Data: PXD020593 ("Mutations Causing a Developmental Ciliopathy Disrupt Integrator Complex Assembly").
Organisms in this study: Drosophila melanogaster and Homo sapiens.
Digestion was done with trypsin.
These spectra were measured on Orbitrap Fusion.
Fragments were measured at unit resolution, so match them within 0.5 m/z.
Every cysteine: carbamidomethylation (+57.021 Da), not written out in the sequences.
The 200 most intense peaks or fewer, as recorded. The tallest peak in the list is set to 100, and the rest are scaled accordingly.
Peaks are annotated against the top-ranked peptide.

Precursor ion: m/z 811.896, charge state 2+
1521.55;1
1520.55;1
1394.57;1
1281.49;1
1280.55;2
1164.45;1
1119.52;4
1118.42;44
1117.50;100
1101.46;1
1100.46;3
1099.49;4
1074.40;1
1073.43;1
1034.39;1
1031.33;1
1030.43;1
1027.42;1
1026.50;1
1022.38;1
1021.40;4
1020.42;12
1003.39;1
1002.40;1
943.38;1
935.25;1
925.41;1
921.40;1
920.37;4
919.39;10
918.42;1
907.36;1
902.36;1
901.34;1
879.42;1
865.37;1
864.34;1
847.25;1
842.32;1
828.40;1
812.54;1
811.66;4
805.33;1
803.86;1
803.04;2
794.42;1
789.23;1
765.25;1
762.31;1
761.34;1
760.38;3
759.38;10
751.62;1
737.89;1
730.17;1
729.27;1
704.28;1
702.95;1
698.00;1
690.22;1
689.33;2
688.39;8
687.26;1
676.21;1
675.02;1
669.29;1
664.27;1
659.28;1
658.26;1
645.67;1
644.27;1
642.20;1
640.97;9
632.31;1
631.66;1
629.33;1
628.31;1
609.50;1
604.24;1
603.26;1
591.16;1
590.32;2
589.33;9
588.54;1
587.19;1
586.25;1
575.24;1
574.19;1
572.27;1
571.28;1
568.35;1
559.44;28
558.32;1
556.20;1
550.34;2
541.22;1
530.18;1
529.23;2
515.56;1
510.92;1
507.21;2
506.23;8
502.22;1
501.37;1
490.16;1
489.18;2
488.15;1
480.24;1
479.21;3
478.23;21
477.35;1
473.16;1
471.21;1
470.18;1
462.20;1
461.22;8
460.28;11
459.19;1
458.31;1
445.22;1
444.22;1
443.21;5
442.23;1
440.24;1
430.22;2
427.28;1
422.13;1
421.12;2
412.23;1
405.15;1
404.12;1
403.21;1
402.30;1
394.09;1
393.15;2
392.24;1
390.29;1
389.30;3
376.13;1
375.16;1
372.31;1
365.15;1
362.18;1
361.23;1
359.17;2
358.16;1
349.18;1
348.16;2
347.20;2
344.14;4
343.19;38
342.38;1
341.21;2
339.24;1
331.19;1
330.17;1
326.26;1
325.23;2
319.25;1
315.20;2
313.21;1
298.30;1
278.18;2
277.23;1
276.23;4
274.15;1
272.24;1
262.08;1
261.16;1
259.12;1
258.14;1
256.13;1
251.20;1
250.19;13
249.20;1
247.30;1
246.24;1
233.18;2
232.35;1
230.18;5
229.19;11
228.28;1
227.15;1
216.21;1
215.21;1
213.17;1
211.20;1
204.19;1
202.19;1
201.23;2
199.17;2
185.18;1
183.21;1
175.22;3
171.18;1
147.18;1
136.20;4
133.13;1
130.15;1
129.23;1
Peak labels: 175.22 is y1, 276.23 is y2, 389.30 is y3, 460.28 is y4, 589.33 is y5, 688.39 is y6, 759.38 is y7, 919.39 is y8, 1020.42 is y9, 1117.50 is y10, 559.44 is y10^2, 640.97 is y11^2, 229.19 is b2, 343.19 is b3, 506.23 is b4, 443.21 is y4-17, 1099.49 is y10-18, 550.34 is y10-18^2, 201.23 is a2, 478.23 is a4, 136.20 is imm(Y), 390.29 is y3 M+1, 444.22 is y4-17 M+1, 507.21 is b4 M+1, 590.32 is y5 M+1, 689.33 is y6 M+1, 760.38 is y7 M+1, 920.37 is y8 M+1, 1021.40 is y9 M+1, 1118.42 is y10 M+1
Peptide candidates:
- LDNYPTCAVEALTR [99%]
Formula: C69H111N19O24S; Share of listed intensity explained: 69%; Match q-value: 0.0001; Protein's organism: Drosophila melanogaster; Precursor neutral mass: 1621.777 Da